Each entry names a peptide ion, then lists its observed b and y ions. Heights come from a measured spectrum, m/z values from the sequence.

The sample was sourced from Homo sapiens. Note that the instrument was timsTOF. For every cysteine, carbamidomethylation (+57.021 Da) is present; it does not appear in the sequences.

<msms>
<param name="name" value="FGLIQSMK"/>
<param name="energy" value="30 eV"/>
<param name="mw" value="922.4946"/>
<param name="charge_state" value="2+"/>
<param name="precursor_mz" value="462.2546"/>
<mz_values>606.3279 493.2439 776.4335 719.4120 365.1853 777.3964 318.1812 278.1533 431.2653 205.0972 559.3239</mz_values>
<intensity_values>1.000 0.795 0.696 0.518 0.365 0.203 0.202 0.148 0.135 0.132 0.071</intensity_values>
<annotation>"y5" "y4" "y7" "y6" "y3" "b7" "b3" "y2" "b4" "b2" "b5"</annotation>
</msms>

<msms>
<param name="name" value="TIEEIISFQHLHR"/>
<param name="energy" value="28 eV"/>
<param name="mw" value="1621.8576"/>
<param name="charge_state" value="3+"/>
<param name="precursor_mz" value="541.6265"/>
<mz_values>640.3489 575.8276 704.8702 586.3083 519.2856 1037.5640 562.3209 837.4478 344.1816 924.4799 690.3794</mz_values>
<intensity_values>1.000 0.835 0.722 0.626 0.583 0.548 0.452 0.452 0.383 0.322 0.287</intensity_values>
<annotation>"y10²⁺" "y9²⁺" "y11²⁺" "b5" "y8²⁺" "y8" "y4" "y6" "b3" "y7" "y5"</annotation>
</msms>

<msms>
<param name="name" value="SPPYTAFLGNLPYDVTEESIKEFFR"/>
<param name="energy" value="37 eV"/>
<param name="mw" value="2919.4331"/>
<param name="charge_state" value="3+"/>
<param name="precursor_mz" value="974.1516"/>
<mz_values>598.2984 764.3614 877.4454 1152.5809 1368.6814 546.2559 839.4774 1079.0468 617.2930 726.3933 445.2082 1238.6234 1161.5939 1022.5048 1048.5098 1320.1550 1285.6423</mz_values>
<intensity_values>1.000 0.931 0.840 0.785 0.535 0.507 0.507 0.507 0.479 0.465 0.424 0.368 0.354 0.333 0.257 0.257 0.250</intensity_values>
<annotation>"y4" "b7" "b8" "y19²⁺" "y23²⁺" "b5" "y6" "y18²⁺" "b6" "y5" "b4" "y21²⁺" "b11" "y17²⁺" "b10" "y22²⁺" "y10"</annotation>
</msms>

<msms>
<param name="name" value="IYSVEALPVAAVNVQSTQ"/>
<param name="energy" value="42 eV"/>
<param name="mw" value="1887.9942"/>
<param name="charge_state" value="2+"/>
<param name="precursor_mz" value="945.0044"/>
<mz_values>676.3260 364.1867 663.3348 248.1241 776.4189 1113.5898 463.2147 562.2831 917.4687 846.4316 463.2551 775.3945 1226.6740 1114.6143 277.1547 335.1561 1554.8527 972.5400 1213.6827 1043.5771 1016.5371 592.2977 1327.7256 1426.7537 873.4716 1297.7111</mz_values>
<intensity_values>1.000 0.647 0.523 0.500 0.486 0.468 0.431 0.431 0.413 0.399 0.372 0.353 0.349 0.339 0.330 0.307 0.266 0.248 0.248 0.243 0.179 0.161 0.151 0.147 0.133 0.106</intensity_values>
<annotation>"y6" "b3" "b6" "y2" "b7" "y11" "y4" "y5" "y9" "y8" "b4" "y7" "y12" "b11" "b2" "y3" "b15" "b9" "b12" "b10" "y10" "b5" "b13" "y14" "b8" "y13"</annotation>
</msms>

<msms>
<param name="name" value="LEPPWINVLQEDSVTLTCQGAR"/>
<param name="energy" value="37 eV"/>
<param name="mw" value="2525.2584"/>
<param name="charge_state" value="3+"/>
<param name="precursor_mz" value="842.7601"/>
<mz_values>692.3145 453.7267 805.3985 503.2609 906.4462 591.2668 1005.5146 1094.0468 789.3831 1207.5736 431.2361 303.1775 850.4457 1190.6569 1521.7584 895.9387 1464.6747 668.8117 732.8410 1092.5466 1336.6162 1062.5983 736.4028 1142.5731 623.3188 949.5142</mz_values>
<intensity_values>1.000 0.926 0.847 0.841 0.824 0.756 0.642 0.614 0.557 0.545 0.523 0.438 0.415 0.386 0.381 0.369 0.352 0.341 0.301 0.301 0.295 0.273 0.239 0.239 0.222 0.176</intensity_values>
<annotation>"y6" "y8²⁺" "y7" "y9²⁺" "y8" "y5" "y9" "y19²⁺" "y14²⁺" "y11" "y4" "y3" "b7" "b10" "b13" "y16²⁺" "y13" "y12²⁺" "y13²⁺" "y10" "y12" "b9" "b6" "y20²⁺" "b5" "b8"</annotation>
</msms>

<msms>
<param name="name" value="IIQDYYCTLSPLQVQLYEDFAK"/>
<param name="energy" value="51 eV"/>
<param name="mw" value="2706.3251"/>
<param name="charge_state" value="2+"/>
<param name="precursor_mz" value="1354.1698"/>
<mz_values>365.2183 1353.7050 609.2878 1257.5820 772.3512 355.2340 1354.6348 796.3876 1112.5623 1170.5499 1694.8458 480.2453 1057.4659 1450.7577 1595.7775 1537.7897</mz_values>
<intensity_values>1.000 0.597 0.571 0.526 0.461 0.455 0.422 0.377 0.312 0.286 0.286 0.253 0.227 0.227 0.201 0.182</intensity_values>
<annotation>"y3" "y11" "y5" "b10" "y6" "b3" "b11" "b6" "y9" "b9" "b14" "y4" "b8" "y12" "b13" "y13"</annotation>
</msms>

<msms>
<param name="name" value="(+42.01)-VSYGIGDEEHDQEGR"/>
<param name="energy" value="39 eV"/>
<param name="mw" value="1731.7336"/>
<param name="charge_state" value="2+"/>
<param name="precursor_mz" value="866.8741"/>
<mz_values>449.2031 1114.4396 734.3356 489.2416 604.2686 232.1404 741.3275 1341.5665 1244.5066 619.3086 992.4207 870.3701 1591.6619 1171.4611 1284.5450 562.2872 1501.6078 1504.6299</mz_values>
<intensity_values>1.000 0.854 0.785 0.701 0.597 0.514 0.493 0.486 0.451 0.431 0.431 0.417 0.389 0.375 0.292 0.257 0.201 0.160</intensity_values>
<annotation>"b4" "y9" "b7" "y4" "y5" "y2" "y6" "y12" "b11" "b6" "b9" "y7" "y14" "y10" "y11" "b5" "b13" "y13"</annotation>
</msms>

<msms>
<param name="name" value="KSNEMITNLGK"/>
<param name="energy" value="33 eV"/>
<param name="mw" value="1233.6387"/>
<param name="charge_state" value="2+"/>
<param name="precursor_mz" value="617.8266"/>
<mz_values>204.1343 532.3090 918.4349 645.3930 703.3444 1106.5510 590.2603 776.4335 1019.5190 317.2183 1088.5405</mz_values>
<intensity_values>1.000 0.983 0.957 0.667 0.658 0.547 0.453 0.427 0.342 0.316 0.308</intensity_values>
<annotation>"y2" "y5" "b8" "y6" "b6" "y10" "b5" "y7" "y9" "y3" "b10"</annotation>
</msms>

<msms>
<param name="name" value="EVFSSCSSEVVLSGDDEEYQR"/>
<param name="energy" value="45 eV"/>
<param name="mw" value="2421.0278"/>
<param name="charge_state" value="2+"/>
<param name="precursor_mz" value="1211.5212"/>
<mz_values>1211.5175 1211.5249 1310.5859 1011.4014 1324.6089 1409.6543 466.2408 1098.4335 1013.3881 1112.4564 884.3455 839.3530 1411.6410 595.2834 797.3134</mz_values>
<intensity_values>1.000 0.443 0.325 0.180 0.174 0.174 0.164 0.148 0.146 0.135 0.133 0.125 0.094 0.089 0.089</intensity_values>
<annotation>"y10" "b11" "y11" "y8" "b12" "y12" "y3" "y9" "b9" "b10" "b8" "y6" "b13" "y4" "b7"</annotation>
</msms>

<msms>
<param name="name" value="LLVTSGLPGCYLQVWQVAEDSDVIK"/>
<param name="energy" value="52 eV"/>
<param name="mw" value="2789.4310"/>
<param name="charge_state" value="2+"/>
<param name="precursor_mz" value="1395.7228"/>
<mz_values>684.4291 514.3235 359.2653 998.5339 474.2922 561.3243 571.3450 1161.5973 805.3938 781.4818 876.4309 1103.5579 1289.6372 1388.7056</mz_values>
<intensity_values>1.000 0.964 0.827 0.827 0.818 0.691 0.682 0.609 0.527 0.491 0.436 0.418 0.400 0.318</intensity_values>
<annotation>"b7" "b5" "y3" "b10" "y4" "y5" "b6" "b11" "y7" "b8" "y8" "y10" "y11" "y12"</annotation>
</msms>